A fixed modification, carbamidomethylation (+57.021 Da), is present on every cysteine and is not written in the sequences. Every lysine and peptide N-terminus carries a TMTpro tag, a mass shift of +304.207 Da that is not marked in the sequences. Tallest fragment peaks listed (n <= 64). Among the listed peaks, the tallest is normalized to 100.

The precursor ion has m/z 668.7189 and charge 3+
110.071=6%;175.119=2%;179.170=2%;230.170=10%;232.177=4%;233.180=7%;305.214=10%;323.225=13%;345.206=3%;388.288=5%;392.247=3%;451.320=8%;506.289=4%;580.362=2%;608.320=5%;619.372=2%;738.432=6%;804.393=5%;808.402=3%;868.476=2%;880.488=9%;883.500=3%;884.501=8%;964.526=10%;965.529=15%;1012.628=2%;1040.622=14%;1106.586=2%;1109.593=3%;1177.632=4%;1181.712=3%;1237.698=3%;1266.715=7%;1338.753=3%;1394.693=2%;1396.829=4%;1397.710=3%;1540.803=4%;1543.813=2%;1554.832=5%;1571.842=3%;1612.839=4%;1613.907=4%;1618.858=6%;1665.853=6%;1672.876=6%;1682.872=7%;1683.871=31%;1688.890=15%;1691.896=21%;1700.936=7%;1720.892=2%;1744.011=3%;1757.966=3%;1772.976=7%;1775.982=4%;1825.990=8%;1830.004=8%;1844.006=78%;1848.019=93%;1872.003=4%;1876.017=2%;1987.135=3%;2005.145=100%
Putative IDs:
- SSEKPEASEK: 0.90
Mods: only the fixed ones
Molecular formula: C68[13C]21H149N15[15N]6O29
Bond coverage: 6 of 9
Explained peaks: b(4) = 1040.622; y(6) = 964.526; intact tag = 305.214; y(1) = 451.320; b(6) = 1266.715; y(4) = 738.432; b(3) = 608.320; y(7) = 1396.829; b(1) = 392.247; y(2) = 580.362; a(4) = 1012.628

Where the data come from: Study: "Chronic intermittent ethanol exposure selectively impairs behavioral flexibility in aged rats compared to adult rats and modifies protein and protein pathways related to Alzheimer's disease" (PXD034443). The biological source of the sample is Rattus norvegicus. Recorded for this sample: material: hippocampus; time: aged (70 weeks old at start); tmt mix: ethanol gavage and water gavage rats; fraction: 23. Enzymatic digestion was performed using trypsin. MS instrument: Q Exactive HF.